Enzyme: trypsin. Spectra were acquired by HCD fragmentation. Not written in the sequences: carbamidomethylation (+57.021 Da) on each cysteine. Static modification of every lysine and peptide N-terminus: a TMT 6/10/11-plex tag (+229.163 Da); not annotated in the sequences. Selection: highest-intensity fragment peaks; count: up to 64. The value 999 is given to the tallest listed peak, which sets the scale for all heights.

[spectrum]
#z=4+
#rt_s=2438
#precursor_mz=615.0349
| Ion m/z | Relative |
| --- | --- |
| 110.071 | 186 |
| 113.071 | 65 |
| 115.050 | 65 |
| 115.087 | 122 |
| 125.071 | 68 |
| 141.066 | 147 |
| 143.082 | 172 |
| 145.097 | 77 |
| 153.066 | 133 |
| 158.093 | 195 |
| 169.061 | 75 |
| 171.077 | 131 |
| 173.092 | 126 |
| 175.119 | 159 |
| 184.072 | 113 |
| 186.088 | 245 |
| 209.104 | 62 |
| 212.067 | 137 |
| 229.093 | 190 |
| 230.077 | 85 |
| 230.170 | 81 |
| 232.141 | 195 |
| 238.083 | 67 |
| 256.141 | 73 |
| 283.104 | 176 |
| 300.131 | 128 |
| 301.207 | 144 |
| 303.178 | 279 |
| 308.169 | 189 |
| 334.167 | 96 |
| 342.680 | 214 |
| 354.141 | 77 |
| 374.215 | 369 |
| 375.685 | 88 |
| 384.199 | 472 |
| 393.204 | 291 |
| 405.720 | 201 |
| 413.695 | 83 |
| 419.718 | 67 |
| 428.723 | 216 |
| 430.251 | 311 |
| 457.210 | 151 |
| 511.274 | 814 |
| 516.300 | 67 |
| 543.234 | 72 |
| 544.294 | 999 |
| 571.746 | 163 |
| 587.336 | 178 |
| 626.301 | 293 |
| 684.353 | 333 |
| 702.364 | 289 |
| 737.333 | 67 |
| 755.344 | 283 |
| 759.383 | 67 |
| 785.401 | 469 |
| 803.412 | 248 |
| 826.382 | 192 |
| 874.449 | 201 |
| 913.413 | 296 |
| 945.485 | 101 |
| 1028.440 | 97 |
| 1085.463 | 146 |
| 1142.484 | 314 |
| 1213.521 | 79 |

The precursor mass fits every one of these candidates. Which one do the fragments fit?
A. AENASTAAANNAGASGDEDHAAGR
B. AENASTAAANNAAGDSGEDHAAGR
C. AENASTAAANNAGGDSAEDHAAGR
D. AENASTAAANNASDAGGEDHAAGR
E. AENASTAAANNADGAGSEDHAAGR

Select C (AENASTAAANNAGGDSAEDHAAGR). For the b and y ions, the match counts are 20 for A, 18 for B, 25 for C, 18 for D and 18 for E.

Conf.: very high
Fragment annotation:
110.071 → imm. H
115.050 → int GG
115.087 → int AA-CO
143.082 → int AA
145.097 → int TA-CO
158.093 → y1-NH3
173.092 → int TA
175.119 → y1
186.088 → int NA
209.104 → int HA
229.093 → int NN
230.077 → int GGD
230.170 → tag ion
232.141 → y2
256.141 → y5²⁺
300.131 → int ANN
301.207 → b1
303.178 → y3
374.215 → y4
413.695 → y8²⁺
430.251 → b2
457.210 → y9²⁺
511.274 → y5
516.300 → a3
543.234 → y11²⁺
544.294 → b3
571.746 → y12²⁺
626.301 → y6
684.353 → b5-H2O
702.364 → b5
737.333 → y7-H2O
755.344 → y7
785.401 → b6-H2O
803.412 → b6
826.382 → y8
874.449 → b7
913.413 → y9
945.485 → b8
1028.440 → y10
1085.463 → y11
1142.484 → y12
1213.521 → y13